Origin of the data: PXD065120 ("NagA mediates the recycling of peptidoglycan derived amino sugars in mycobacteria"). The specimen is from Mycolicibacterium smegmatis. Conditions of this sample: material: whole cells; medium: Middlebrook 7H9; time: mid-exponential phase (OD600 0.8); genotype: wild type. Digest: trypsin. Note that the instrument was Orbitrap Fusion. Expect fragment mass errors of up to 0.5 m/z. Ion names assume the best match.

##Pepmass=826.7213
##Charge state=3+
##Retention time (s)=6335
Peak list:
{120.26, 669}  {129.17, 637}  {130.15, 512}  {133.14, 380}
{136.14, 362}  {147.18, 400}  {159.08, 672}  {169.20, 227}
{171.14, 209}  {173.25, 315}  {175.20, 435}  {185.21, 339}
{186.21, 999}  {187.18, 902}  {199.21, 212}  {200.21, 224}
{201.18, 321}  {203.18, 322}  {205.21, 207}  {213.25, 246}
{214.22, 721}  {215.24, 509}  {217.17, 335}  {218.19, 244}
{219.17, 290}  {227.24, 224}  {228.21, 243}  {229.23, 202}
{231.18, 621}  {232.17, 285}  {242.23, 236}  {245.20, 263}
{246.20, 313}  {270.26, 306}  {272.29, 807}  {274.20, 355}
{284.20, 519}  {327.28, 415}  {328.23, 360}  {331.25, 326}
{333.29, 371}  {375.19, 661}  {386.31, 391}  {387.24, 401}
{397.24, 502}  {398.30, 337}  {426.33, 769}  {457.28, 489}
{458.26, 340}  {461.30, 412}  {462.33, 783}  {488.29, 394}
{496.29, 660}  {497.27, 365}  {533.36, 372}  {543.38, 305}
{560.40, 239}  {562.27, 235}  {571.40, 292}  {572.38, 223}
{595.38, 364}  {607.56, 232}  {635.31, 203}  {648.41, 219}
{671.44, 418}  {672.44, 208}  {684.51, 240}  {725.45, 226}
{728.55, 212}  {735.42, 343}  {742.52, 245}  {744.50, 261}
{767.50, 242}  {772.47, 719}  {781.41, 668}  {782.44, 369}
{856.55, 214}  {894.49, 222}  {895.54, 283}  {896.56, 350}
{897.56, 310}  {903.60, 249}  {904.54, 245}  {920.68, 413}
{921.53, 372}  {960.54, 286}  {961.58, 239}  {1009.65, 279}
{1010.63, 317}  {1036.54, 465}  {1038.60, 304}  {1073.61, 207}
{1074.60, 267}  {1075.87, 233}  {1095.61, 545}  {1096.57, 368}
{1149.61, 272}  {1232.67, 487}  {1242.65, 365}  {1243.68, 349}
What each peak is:
m/z 120.26: imm. F
m/z 129.17: y(1)-H2O
m/z 136.14: imm. Y
m/z 147.18: y(1)
m/z 333.29: y(3)
m/z 375.19: b(3)
m/z 488.29: b(4)
m/z 496.29: y(4)
m/z 595.38: y(5)
m/z 635.31: b(5)
m/z 671.44: y(13)^2+
m/z 781.41: y(7)
m/z 782.44: y(7) M+1
m/z 894.49: y(8)
m/z 1036.54: b(9)
m/z 1038.60: y(10)
m/z 1073.61: b(20)^2+
m/z 1095.61: y(11)
m/z 1096.57: y(11) M+1
m/z 1242.65: y(12)
m/z 1243.68: y(12) M+1
ID: DVC[Carbamidomethyl]IFSQDATVFGGSLGEVYGEK (very high)
Modifications: carbamidomethylation on C3; Elemental formula: C109H164N26O38S; Precursor error: +0.0 ppm; Bond coverage: 14 of 22; Protein: Propionyl-CoA carboxylase beta chain (MSMEG_1813, A0QTE7); Taxon: Mycolicibacterium smegmatis